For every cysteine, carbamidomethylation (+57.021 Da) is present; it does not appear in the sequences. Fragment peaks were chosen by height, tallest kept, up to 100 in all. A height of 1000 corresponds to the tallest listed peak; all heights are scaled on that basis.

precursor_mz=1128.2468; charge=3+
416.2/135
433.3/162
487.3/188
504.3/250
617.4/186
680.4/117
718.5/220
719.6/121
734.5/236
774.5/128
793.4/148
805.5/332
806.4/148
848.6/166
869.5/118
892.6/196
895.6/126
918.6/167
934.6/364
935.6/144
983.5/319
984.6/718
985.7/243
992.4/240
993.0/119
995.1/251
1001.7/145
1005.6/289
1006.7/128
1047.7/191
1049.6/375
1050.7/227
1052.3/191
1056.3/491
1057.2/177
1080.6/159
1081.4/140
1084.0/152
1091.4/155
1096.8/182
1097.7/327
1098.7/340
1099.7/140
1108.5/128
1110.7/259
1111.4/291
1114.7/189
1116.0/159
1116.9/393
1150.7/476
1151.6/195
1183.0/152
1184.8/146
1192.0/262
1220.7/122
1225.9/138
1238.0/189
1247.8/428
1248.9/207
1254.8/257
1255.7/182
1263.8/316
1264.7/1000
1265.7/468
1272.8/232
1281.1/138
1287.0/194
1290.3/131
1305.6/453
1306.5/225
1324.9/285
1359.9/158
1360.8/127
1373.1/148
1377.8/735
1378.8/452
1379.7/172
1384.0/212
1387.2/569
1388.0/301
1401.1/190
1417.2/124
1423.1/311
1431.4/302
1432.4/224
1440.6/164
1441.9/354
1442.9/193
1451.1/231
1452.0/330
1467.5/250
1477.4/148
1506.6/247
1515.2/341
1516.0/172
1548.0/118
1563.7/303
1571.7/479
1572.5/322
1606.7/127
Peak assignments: 416.2 [y4-NH3] | 433.3 [y4] | 487.3 [y5-NH3] | 504.3 [y5] | 617.4 [y6] | 718.5 [y7] | 719.6 [y7 M+1] | 774.5 [b6] | 805.5 [y8] | 806.4 [y8 M+1] | 934.6 [y9] | 935.6 [y9 M+1] | 984.6 [b8-NH3] | 985.7 [b8-NH3 M+1] | 992.4 [y18^2] | 1001.7 [b8] | 1049.6 [y10] | 1050.7 [y10 M+1] | 1056.3 [y19^2] | 1097.7 [b9-NH3] | 1114.7 [b9] | 1150.7 [y11] | 1151.6 [y11 M+1] | 1192.0 [y22^2] | 1254.8 [b11-H2O] | 1264.7 [y12] | 1265.7 [y12 M+1] | 1272.8 [b11] | 1305.6 [y24^2] | 1377.8 [y13] | 1378.8 [y13 M+1] | 1384.0 [b24^2] | 1387.2 [y25^2] | 1431.4 [b25-H2O^2] | 1440.6 [b25^2] | 1451.1 [y26^2] | 1515.2 [y27^2] | 1548.0 [b28^2] | 1571.7 [y28^2]
Assignment: QILQQYNLLSAKPMMFVLNTDESTIASGNR [near certain]
PTMs: none
Calculated mass: 3381.7061 Da
Precursor error: +3.7 ppm
Taxon: Trypanosoma brucei
Measured neutral mass: 3381.719 Da
Order taken from the database: Q1-I2, N7-L8, S10-A11, P13-V17, S27-G28, N29-R30

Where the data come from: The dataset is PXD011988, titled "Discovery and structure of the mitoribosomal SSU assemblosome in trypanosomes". Species sampled: Trypanosoma brucei brucei TREU927. Enzymatic digestion was performed using trypsin. The experiment used LTQ Orbitrap Elite as its mass spectrometer. MS2 resolution: low (0.5 m/z tolerance).